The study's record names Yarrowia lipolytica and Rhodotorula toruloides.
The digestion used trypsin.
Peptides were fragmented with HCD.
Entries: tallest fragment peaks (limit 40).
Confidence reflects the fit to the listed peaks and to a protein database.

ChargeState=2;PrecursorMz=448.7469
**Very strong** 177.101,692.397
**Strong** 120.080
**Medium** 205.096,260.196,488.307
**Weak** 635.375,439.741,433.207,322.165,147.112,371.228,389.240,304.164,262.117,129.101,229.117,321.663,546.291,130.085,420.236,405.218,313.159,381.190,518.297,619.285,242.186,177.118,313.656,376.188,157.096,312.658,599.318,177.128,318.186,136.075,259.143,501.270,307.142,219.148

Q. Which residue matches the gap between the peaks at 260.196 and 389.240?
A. Subtraction gives 129.044, which matches the residue mass of glutamate (E) (129.043).

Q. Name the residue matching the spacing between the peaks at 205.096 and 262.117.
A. The gap equals 57.021 and corresponds to glycine (G), which has a residue mass of 57.021.

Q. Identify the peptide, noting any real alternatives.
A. GFGFVELK (confidence 0.99)

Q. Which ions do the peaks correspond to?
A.
m/z 120.080: immonium F
m/z 129.101: y1-18
m/z 130.085: y1-17
m/z 147.112: y1
m/z 177.101: a2
m/z 205.096: b2
m/z 229.117: VE internal
m/z 242.186: y2-18
m/z 260.196: y2
m/z 262.117: b3
m/z 304.164: GFV internal
m/z 318.186: y5^2+
m/z 371.228: y3-18
m/z 376.188: FVE internal
m/z 389.240: y3
m/z 420.236: y7^2+
m/z 433.207: GFVE internal
m/z 439.741: precursor-18^2+
m/z 488.307: y4
m/z 619.285: b6-18
m/z 635.375: y5
m/z 692.397: y6

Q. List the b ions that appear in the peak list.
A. b2 and b3.

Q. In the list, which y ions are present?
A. y1, y2, y3, y4, y5, y6 and y7.

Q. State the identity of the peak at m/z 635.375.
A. The ion at m/z 635.375 is y5, corresponding to the last 5 residues (FVELK), charge 1+.